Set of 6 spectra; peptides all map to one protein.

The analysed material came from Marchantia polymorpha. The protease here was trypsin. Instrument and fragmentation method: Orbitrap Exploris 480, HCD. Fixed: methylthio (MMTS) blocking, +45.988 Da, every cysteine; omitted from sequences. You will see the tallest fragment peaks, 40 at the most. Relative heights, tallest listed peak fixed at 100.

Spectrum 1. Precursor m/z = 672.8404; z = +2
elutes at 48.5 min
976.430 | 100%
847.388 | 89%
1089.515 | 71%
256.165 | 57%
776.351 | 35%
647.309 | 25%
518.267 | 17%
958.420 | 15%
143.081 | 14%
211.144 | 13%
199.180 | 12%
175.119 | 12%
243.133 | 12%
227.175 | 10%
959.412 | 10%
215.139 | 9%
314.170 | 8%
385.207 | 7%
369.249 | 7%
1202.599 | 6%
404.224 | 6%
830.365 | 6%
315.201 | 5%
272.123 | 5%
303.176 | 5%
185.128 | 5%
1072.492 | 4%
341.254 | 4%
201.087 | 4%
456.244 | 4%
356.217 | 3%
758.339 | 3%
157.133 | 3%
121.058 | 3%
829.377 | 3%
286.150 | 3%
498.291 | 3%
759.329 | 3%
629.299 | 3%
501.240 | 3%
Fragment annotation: y1 +R = 175.12; y2 +Q = 303.18; y3 +T = 404.22; y4 +N = 518.27; y5 +E = 647.31; y6 +E = 776.35; y7 +A = 847.39; y8 +E = 976.43; y9 +L = 1089.52; y10 +I = 1202.60; b2 +AA = 143.08; b3 +I = 256.17; b4 +L = 369.25; b5 +E = 498.29; y2-NH3 = 286.15; y4-NH3 = 501.24; y5-H2O = 629.30; y6-H2O = 758.34; y6-NH3 = 759.33; y7-H2O = 829.38; y7-NH3 = 830.37; y8-H2O = 958.42; y8-NH3 = 959.41; y9-NH3 = 1072.49; a4 = 341.25; internal-AI-CO = 157.13; internal-AI = 185.13; internal-IL-CO = 199.18; internal-EA = 201.09; internal-LE-CO = 215.14; internal-IL = 227.18; internal-LE = 243.13; internal-LEA = 314.17; internal-ILE = 356.22
Assignment: AAILEAEENTQR (99%)

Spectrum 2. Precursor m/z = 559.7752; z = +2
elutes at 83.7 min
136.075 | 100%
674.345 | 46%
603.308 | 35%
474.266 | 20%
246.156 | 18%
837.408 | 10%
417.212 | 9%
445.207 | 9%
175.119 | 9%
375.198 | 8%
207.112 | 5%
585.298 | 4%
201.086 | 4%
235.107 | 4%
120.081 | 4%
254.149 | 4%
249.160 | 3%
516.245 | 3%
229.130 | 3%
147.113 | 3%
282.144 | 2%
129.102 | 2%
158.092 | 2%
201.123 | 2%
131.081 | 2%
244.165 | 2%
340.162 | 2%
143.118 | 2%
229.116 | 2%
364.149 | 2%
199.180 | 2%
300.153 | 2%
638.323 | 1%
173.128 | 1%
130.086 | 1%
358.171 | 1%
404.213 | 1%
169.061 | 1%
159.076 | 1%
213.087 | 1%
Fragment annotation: y1 +R = 175.12; y2 +A = 246.16; y3 +E = 375.20; y4 +V = 474.27; y5 +E = 603.31; y6 +A = 674.35; y7 +Y = 837.41; b2 +(-17.03)-QG = 169.06; b3 +L = 282.14; b4 +Y = 445.21; b5 +A = 516.25; y1-NH3 = 158.09; y2-NH3 = 229.13; y3-NH3 = 358.17; y5-H2O = 585.30; a3 = 254.15; a4 = 417.21; internal-AE = 201.09; internal-EV-CO = 201.12; internal-YA-CO = 207.11; internal-EV = 229.12; internal-YA = 235.11; internal-AEV = 300.15; internal-YAE = 364.15; Imm-Y = 136.08
Assignment: (-17.03)-QGLYAEVEAR (99%)

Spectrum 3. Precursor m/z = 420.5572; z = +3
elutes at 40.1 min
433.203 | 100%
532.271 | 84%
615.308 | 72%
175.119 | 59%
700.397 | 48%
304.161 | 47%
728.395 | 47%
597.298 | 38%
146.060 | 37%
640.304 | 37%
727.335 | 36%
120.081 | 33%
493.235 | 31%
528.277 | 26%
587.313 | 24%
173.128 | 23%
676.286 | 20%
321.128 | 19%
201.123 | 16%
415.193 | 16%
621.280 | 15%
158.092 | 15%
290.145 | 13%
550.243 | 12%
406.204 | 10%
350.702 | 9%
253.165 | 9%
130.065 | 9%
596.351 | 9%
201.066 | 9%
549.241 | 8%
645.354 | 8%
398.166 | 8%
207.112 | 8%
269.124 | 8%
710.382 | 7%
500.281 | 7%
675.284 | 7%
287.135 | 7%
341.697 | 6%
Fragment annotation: y1 +R = 175.12; y2 +E = 304.16; y3 +E = 433.20; y4 +V = 532.27; y5 +L = 645.35; b4 = 528.28; b5 +S = 615.31; b6 +L = 728.40; y1-NH3 = 158.09; y2-NH3 = 287.14; y3-H2O = 415.19; b2-NH3 = 253.17; b5-H2O = 597.30; b6-H2O = 710.38; a4 = 500.28; a5 = 587.31; a6 = 700.40; internal-SL-CO = 173.13; internal-SL = 201.12
Assignment: LREESLVEER (99%)

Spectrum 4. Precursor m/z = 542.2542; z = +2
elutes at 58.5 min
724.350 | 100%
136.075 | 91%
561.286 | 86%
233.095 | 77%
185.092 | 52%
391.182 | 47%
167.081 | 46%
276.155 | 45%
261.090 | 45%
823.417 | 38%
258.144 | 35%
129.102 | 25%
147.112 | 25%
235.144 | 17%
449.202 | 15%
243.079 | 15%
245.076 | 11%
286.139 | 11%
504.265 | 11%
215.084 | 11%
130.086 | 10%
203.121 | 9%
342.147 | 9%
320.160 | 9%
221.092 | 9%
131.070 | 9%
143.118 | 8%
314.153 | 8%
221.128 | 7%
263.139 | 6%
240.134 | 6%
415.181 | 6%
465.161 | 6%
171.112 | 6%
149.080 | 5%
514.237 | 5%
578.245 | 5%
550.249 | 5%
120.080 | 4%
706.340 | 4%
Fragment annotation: y1 +K = 147.11; y2 +E = 276.16; y3 +D = 391.18; y4 +I = 504.27; y5 +G = 561.29; y6 +Y = 724.35; y7 +V = 823.42; b2 +EM = 261.09; y1-H2O = 129.10; y1-NH3 = 130.09; y2-H2O = 258.14; y6-H2O = 706.34; b2-H2O = 243.08; b3-H2O = 342.15; a2 = 233.10; internal-GI-CO = 143.12; internal-GI = 171.11; internal-YG = 221.09; internal-VY-CO = 235.14; internal-DE = 245.08; internal-VY = 263.14; internal-GID = 286.14; internal-VYG = 320.16; internal-GIDE = 415.18; internal-YGID = 449.20; Imm-Y = 136.08
Assignment: EMVYGIDEK (99%)

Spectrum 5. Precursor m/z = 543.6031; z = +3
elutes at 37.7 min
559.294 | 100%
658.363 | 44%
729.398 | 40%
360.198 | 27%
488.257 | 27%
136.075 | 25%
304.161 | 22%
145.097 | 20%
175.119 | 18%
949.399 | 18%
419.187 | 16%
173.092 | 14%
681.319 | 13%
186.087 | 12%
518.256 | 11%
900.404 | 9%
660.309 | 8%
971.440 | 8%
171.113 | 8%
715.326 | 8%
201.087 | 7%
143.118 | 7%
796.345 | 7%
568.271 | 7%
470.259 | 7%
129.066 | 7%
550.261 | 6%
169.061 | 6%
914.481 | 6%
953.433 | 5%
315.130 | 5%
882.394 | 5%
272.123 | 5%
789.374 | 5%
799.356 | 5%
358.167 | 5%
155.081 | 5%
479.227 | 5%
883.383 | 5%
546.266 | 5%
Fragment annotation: y1 +R = 175.12; y3 +GQ = 360.20; y4 +Q = 488.26; y5 +A = 559.29; y6 +V = 658.36; y7 +A = 729.40; y9 +GQ = 914.48; b2 +TA = 173.09; b8 = 715.33; b10 +GQ = 900.40; b11 +A = 971.44; b2-H2O = 155.08; b7-H2O = 568.27; b10-H2O = 882.39; b10-NH3 = 883.38; b11-H2O = 953.43; a2 = 145.10; internal-AG = 129.07; internal-AV-CO = 143.12; internal-AV = 171.11; internal-GQ = 186.09; internal-AE = 201.09; internal-EGQ = 315.13
Assignment: TAGPSTAEGQAVAQGQR (99%)
Probably mixed in: RPYEGGSSDYVDER, 3+, precursor 543.91. Ions: y2 = 304.16; y3 = 419.19; y4 = 518.26; b4 = 546.27; b6 = 660.31; y5 = 681.32; y6 = 796.35; b9 = 949.40

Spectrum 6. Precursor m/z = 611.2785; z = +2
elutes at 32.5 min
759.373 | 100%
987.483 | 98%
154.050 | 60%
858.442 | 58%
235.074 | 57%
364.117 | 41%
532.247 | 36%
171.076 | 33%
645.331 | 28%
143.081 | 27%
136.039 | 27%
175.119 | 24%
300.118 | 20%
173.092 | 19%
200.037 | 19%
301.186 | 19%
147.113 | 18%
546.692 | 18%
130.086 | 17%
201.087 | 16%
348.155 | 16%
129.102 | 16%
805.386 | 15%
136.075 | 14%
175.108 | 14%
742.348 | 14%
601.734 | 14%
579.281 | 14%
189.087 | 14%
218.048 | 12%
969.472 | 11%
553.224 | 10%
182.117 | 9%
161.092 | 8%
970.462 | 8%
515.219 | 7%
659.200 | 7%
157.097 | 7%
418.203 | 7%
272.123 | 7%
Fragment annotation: y1 +R = 175.12; y3 +NE = 418.20; y4 +N = 532.25; y5 +I = 645.33; y6 +N = 759.37; y7 +V = 858.44; y8 +E = 987.48; b2 +SM(+15.99) = 235.07; b3 +E = 364.12; y4-NH3 = 515.22; y6-NH3 = 742.35; y8-H2O = 969.47; y8-NH3 = 970.46; b2-CH4SO = 171.08; b3-CH4SO = 300.12; p-CH4SO++ = 579.28
Assignment: SM(+15.99)EVNINNER (99%)

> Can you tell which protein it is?
Uncharacterized protein (AXG93_4751s1330, A0A176VHF4).

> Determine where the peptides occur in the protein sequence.
AAILEAEENTQR (146-157), EMVYGIDEK (217-225), QGLYAEVEAR (269-278), SMEVNINNER (403-412), LREESLVEER (424-433), TAGPSTAEGQAVAQGQR (992-1008).

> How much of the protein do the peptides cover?
They cover 68 of 1469 residues (5%).